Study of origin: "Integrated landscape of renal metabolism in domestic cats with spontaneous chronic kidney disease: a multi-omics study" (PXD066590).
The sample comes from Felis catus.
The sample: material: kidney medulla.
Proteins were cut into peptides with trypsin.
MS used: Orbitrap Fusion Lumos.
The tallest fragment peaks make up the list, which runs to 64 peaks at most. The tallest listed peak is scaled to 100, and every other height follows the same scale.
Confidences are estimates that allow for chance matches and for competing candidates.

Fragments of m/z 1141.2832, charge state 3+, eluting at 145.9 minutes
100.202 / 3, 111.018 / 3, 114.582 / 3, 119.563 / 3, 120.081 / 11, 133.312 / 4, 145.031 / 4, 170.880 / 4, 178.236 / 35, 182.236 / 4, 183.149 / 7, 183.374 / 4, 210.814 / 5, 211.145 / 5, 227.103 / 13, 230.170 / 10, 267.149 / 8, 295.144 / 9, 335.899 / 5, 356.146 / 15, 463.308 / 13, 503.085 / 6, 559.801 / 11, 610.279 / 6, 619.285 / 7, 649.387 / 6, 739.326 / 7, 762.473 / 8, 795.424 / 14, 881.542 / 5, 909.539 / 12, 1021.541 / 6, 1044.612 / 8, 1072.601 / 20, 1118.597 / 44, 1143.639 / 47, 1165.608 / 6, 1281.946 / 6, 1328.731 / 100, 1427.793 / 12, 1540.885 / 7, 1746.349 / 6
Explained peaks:
Imm-F 120.081
internal PI-CO 183.149
internal PI 211.145
internal PE 227.103
intact tag 230.170
internal PEE 356.146
y10^2 559.801
b3 649.387
b4 762.473
a5 881.542
b5 909.539
y9 1021.541
a6 1044.612
b6 1072.601
y10 1118.597
b7 1143.639
y12 1328.731
y13 1427.793
y14 1540.885
Proposed peptide: QYK[TMT6plex]LFYAPTAGGPEELVPIPGNTNYAILR
How sure: 90%
Mods: a TMT 6/10/11-plex tag on K3; Calculated monoisotopic mass: 3420.8285 Da; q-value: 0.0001; Observed mass: 3420.828 Da